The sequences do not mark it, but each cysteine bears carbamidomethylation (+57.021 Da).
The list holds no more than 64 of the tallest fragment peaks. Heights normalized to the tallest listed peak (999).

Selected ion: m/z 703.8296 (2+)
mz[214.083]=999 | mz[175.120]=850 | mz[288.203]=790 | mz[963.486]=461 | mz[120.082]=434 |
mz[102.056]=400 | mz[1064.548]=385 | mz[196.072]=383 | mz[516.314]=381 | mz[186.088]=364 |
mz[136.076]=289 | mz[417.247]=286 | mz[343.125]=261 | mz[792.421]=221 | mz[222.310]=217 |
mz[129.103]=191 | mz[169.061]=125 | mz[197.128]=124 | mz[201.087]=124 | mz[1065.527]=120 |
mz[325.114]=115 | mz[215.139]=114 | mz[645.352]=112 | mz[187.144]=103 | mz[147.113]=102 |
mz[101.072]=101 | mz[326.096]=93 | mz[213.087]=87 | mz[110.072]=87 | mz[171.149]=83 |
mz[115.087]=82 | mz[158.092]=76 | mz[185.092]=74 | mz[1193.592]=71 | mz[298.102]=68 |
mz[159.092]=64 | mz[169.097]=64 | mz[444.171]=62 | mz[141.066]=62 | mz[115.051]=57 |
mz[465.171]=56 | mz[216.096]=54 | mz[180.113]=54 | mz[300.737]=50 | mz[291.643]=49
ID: [+27.9949]-NAETGNFEVEIR
Match confidence: leaning
Identified fragments: immonium E at 102.056; a1 at 115.051; immonium F at 120.082; y1-NH3 at 158.092; y1 at 175.120; a2 at 186.088; b2-H2O at 196.072; AE internal at 201.087; b2 at 214.083; y2 at 288.203; b3-H2O at 325.114; b3-NH3 at 326.096; b3 at 343.125; y3 at 417.247; b4 at 444.171; y4 at 516.314; y5 at 645.352; y6 at 792.421; y8 at 963.486; y9 at 1064.548; y10 at 1193.592

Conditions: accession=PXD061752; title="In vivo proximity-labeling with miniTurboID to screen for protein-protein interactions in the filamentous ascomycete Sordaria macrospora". Derived from Sordaria macrospora. Enzyme used for proteolysis: trypsin. Spectra from Q Exactive HF. The software merged each recognised isotope cluster into one peak at charge 1.